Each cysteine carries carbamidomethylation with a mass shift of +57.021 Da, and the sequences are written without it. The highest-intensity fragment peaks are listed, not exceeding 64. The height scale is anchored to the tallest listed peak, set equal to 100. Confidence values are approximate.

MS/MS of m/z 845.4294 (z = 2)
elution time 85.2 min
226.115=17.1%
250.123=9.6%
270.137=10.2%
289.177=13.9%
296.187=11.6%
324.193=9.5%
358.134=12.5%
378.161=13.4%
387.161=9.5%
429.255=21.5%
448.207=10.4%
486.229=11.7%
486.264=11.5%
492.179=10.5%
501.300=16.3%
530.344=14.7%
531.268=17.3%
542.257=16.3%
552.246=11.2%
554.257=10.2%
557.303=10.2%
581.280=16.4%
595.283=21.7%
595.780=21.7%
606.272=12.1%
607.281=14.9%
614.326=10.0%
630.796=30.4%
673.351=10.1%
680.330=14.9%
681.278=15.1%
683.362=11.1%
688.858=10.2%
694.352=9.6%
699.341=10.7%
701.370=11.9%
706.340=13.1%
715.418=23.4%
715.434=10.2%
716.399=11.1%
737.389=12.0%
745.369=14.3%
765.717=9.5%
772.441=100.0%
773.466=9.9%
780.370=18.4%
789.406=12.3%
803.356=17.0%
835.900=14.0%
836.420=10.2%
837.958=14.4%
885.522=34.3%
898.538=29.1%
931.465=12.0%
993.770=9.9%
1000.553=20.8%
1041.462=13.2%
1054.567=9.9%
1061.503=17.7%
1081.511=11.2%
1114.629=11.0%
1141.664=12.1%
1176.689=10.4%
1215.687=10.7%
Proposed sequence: MALIQMGSVEEAVQAL, probability 80%
Precursor neutral mass: 1688.844 Da
Annotation: 429.26 [b4] | 501.30 [y5] | 557.30 [b5] | 745.37 [b7] | 836.42 [p-18^2] | 931.47 [b9]

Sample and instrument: The sample material stems from Homo sapiens. Conditions of this sample: material: esophagogastric junction tissue. Proteolytic enzyme: trypsin. Run on autoflex.